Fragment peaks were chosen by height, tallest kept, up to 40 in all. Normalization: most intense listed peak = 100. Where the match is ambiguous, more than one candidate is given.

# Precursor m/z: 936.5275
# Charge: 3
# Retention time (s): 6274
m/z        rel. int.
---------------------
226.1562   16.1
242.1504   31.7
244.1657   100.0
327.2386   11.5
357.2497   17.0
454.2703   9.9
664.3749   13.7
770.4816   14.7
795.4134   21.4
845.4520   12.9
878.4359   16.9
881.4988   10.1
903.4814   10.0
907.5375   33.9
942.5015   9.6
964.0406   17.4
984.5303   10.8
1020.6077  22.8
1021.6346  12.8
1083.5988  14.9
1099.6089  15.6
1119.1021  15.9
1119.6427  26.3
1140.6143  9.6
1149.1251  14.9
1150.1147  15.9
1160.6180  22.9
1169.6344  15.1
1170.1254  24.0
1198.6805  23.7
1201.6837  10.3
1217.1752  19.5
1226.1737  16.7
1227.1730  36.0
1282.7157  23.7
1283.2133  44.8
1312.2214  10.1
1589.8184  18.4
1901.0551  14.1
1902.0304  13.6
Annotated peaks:
y2-H2O	226.1562
b3	242.1504
y2	244.1657
y3	357.2497
y8 2+	454.2703
y7	770.4816
b9	903.4814
y8	907.5375
y9	1020.6077
b20 2+	1083.5988
b11	1099.6089
b21 2+	1119.1021
y20-NH3 2+	1140.6143
y20 2+	1149.1251
b22-H2O 2+	1160.6180
b22 2+	1169.6344
b12	1198.6805
b23-H2O 2+	1217.1752
b23 2+	1226.1737
y22 2+	1227.1730
b24 2+	1282.7157
b24 2+ M+1	1283.2133
y24 2+	1312.2214
b15	1589.8184
b18	1901.0551
Assignment: ALGLGVEQLPVVFEDVVLHQATILPK with a sodium ion in place of a proton (+21.982 Da); the site is not settled - 90%
Protein match: Fatty acid synthase (FASN, P49327) | Taxon: Homo sapiens

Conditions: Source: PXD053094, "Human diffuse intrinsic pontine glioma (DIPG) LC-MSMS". Biological source: Homo sapiens. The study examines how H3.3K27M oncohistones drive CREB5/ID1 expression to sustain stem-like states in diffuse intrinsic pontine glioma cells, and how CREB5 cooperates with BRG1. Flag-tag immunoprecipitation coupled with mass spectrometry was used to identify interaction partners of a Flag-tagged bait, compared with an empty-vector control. Experimental condition: material: anti-Flag immunoprecipitate from whole-cell lysate; extract: Flag affinity pull-down, SDS-PAGE gel bands. Proteins were cut into peptides with trypsin. Instrument used: Q Exactive HF. Fragmentation used: HCD.